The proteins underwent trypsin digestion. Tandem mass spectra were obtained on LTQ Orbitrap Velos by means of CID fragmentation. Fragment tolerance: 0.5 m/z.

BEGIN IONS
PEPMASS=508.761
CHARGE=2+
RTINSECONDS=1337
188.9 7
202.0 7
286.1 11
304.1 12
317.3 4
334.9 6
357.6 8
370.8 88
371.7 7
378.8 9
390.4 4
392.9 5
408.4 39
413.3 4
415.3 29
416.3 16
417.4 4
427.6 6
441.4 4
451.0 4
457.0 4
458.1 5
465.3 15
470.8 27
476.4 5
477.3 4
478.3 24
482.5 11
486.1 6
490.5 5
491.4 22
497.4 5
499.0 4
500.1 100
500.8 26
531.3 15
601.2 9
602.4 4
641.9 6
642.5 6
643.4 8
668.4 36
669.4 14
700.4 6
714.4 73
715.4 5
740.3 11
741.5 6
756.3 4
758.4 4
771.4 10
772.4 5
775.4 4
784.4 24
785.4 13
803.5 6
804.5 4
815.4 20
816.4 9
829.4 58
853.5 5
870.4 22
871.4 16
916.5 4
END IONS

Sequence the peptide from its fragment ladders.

The precursor ion at m/z 508.761 carries charge 2+, so its neutral mass is 1015.507 Da.

Take water plus a proton (19.018) as the start and read the y series from the C-terminus:
y(n) 317.3: +298.3 = a gap of unknown composition
y(n) 416.3: +99.0 = V
y(n) 531.3: +115.0 = D
y(n) 668.4: +137.1 = H
y(n) 815.4: +147.0 = F
Last y ion to whole peptide (MH+): 201.1 = a mass that would fit N + S

Starting from a proton (1.007), the b series reads from the N-terminus:
b2 202.0: +201.0 = a mass that would fit N + S
b4 486.1: +284.1 = a mass that would fit F + H, or H + M(+15.99), or K/Q + R
b5 601.2: +115.1 = D
b6 700.4: +99.2 = V
b7 771.4: +71.0 = A
b8 870.4: +99.0 = V
Spacing between the final b ion and MH+ minus water: 128.1 = K/Q

The steps fix (201.0 Da)FHDVAV(K/Q), where a mass stands for residues that they leave open.

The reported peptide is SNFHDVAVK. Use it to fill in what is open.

SN weighs 201.075, for the gap of 201.0.
Its calculated mass is 1015.509 Da, and the precursor gives 1015.507.

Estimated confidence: 99%
Fragment annotation: {"317.3": "y3 +AVK", "416.3": "y4 +V", "531.3": "y5 +D", "668.4": "y6 +H", "815.4": "y7 +F", "408.4": "y7^2+", "465.3": "y8^2+ +N", "202.0": "b2 +SN", "486.1": "b4 +FH", "601.2": "b5 +D", "700.4": "b6 +V", "771.4": "b7 +A", "870.4": "b8 +V", "853.5": "b8-17", "500.1": "prec-18^2+", "417.4": "y4 isotope", "602.4": "b5 isotope", "669.4": "y6 isotope", "772.4": "b7 isotope", "816.4": "y7 isotope"}